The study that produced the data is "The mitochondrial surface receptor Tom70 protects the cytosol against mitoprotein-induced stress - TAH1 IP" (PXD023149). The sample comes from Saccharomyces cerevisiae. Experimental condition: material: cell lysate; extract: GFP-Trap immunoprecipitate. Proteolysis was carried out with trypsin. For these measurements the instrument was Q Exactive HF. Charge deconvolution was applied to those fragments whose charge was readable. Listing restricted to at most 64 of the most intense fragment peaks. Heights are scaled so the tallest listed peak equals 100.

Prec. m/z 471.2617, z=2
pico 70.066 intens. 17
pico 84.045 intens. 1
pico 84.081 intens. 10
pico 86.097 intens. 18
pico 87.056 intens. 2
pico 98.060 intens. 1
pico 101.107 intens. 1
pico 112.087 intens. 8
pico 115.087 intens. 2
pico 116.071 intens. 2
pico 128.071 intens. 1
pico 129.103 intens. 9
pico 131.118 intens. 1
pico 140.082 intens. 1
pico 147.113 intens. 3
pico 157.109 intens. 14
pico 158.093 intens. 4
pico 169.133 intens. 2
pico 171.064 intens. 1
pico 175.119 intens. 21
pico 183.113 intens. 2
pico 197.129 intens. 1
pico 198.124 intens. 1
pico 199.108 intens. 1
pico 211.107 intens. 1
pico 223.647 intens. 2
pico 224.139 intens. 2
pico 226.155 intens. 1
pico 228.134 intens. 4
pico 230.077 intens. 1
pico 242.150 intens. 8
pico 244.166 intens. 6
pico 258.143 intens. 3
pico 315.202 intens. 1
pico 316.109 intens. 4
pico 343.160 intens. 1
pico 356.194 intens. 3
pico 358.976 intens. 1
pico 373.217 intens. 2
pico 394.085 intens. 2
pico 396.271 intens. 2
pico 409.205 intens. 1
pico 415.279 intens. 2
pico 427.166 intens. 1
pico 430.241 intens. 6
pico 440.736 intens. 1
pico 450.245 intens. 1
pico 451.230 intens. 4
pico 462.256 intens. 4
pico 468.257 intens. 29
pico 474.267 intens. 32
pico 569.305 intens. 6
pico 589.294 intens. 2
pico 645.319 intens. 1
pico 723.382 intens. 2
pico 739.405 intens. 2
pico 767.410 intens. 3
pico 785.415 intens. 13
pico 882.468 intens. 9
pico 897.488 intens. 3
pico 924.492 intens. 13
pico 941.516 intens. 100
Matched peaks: 175.12 y1; 474.27 y4; 589.29 y5; 197.13 b2; 468.26 b4; 767.41 b7; 157.11 y1-H2O; 158.09 y1-NH3; 450.25 b4-H2O; 451.23 b4-NH3; 169.13 a2; 462.26 precursor-H2O²⁺; 941.52 precursor; 70.07 imm. P; 84.05 imm. E-H2O; 86.10 imm. L/I; 112.09 imm. R-NH3
Peptide: VPRDELGR [90%]
PTMs: none | Molecular formula: C39H68N14O13 | Theoretical neutral mass: 940.5090 Da | Mass error: -0.2 ppm | Explained intensity: 64% | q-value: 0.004 | Organism: Saccharomyces cerevisiae | Residues whose order the peaks leave open: V1-P2, E5-G7